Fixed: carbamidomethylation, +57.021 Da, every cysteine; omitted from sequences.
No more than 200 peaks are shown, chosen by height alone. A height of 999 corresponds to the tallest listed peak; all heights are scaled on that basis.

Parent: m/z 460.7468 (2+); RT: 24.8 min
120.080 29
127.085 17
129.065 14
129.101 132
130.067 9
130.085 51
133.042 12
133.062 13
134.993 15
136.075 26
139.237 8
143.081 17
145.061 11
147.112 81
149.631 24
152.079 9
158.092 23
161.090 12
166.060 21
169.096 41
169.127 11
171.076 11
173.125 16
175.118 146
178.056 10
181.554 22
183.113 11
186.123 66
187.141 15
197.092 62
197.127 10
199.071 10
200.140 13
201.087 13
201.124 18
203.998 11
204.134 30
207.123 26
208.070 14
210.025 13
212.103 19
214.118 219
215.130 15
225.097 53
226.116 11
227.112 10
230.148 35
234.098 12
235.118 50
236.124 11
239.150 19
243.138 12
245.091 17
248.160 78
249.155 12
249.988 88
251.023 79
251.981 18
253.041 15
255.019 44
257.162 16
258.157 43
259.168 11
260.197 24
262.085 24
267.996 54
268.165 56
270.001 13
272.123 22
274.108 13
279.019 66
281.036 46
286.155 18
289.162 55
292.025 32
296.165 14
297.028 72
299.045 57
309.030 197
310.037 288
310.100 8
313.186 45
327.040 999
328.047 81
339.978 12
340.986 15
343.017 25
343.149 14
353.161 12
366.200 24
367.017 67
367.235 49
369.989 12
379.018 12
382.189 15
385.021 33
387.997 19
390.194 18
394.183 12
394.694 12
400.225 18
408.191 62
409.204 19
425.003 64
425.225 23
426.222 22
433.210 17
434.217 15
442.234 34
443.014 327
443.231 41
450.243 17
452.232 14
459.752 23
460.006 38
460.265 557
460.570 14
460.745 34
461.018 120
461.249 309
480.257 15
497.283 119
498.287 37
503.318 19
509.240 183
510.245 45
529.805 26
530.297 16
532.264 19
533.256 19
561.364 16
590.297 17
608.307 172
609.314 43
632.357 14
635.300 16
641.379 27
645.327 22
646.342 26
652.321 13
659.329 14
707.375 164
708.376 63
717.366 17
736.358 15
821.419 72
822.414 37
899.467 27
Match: VNVVTCTK
Match confidence: near certain, 99%
Molecular formula: C38H69N11O13S; Mass error: -0.7 ppm; Explained intensity: 22%; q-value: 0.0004; Protein: Suppressor of tumorigenicity 14 protein (ST14, Q9Y5Y6); Species: Homo sapiens; Neutral mass: 919.479 Da
Annotation:
- y1-H2O, 129.101
- y1-NH3, 130.085
- Imm-C(cam), 133.042
- y1, 147.112
- a2, 186.123
- b2-NH3, 197.092
- b2, 214.118
- y2-H2O, 230.148
- y2, 248.160
- b3, 313.186
- y3, 408.191
- parent-NH3++, 452.232
- parent++, 460.745
- y4, 509.240
- y4 isotope, 510.245
- y5-H2O, 590.297
- y5, 608.307
- y5 isotope, 609.314
- y6, 707.375
- y6 isotope, 708.376
- y7, 821.419

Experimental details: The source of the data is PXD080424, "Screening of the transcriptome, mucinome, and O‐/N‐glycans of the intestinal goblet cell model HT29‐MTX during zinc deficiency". Sample species: Homo sapiens. Protein digestion was performed with trypsin. Run on Orbitrap Eclipse, fragmented with HCD.